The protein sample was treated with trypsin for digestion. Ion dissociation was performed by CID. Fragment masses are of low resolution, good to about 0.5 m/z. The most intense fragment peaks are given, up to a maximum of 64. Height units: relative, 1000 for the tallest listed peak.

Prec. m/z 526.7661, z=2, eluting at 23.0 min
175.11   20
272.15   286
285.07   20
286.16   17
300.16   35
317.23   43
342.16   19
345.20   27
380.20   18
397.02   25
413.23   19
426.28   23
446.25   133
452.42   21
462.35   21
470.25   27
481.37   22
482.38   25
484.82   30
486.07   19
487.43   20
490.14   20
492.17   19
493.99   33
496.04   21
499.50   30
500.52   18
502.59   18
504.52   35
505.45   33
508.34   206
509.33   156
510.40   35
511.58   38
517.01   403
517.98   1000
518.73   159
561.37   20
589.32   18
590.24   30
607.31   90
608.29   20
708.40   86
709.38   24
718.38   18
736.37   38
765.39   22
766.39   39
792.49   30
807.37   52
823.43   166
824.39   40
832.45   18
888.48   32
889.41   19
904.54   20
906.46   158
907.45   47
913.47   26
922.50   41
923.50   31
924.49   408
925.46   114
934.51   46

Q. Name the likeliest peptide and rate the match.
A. KTDFDEAVK
ID confidence: secure, 99%
Alternatives: -

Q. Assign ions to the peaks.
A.
y5-H2O^2	272.15
y3-NH3	300.16
b3	345.20
y4	446.25
p-H2O^2	517.98
p-NH3^2	518.73
b5-H2O	589.32
b5-NH3	590.24
b5	607.31
b5 13C	608.29
y6	708.40
y6 13C	709.38
b6-H2O	718.38
b6	736.37
b7	807.37
y7	823.43
y7 13C	824.39
b8-H2O	888.48
b8	906.46
y8	924.49
y8 13C	925.46